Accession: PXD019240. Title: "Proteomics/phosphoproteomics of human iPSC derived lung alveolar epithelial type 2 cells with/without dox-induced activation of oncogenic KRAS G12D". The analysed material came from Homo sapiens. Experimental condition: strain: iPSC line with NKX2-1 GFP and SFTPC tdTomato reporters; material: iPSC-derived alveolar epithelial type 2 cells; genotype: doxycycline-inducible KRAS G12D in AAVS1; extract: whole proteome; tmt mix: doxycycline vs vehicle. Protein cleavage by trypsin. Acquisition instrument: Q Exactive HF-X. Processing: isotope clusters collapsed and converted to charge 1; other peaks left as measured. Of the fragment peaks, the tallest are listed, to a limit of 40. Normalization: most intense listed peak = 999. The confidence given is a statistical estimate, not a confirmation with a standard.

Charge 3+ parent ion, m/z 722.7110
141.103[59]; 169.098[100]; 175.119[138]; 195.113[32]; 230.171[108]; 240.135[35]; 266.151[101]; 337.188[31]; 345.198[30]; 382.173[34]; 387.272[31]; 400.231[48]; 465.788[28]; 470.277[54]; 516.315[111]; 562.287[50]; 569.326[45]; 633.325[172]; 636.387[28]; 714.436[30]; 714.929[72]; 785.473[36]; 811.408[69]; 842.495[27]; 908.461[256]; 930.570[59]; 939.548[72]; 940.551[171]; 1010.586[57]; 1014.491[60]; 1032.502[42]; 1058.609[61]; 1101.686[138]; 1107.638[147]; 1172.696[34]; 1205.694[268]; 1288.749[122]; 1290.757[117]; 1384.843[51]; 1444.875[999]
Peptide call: [TMT6plex]-M[Oxidation]GQAPSQSLLPPAQDQPR
How sure: very likely, 90%
Competing matches: -
Molecular formula: C89[13C]4H153N26[15N]O30S
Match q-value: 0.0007
Protein match: Serine/arginine repetitive matrix protein 2 (SRRM2, Q9UQ35)
Location: 2431-2448
Precursor neutral mass: 2165.111 Da
Residues the ladder does not order: M1-Q3, P5-S8, P12-D15, Q16-P17
Peak identities: y(1)+ 175.119, whole tag 230.171, int. PPA 266.151, y(3)+ 400.231, b(3)+ 562.287, b(4)-CH4SO+ 569.326, b(4)+ 633.325, y(7)+ 811.408, y(8)+ 908.461, b(8)-H2O+ 1014.491, b(8)+ 1032.502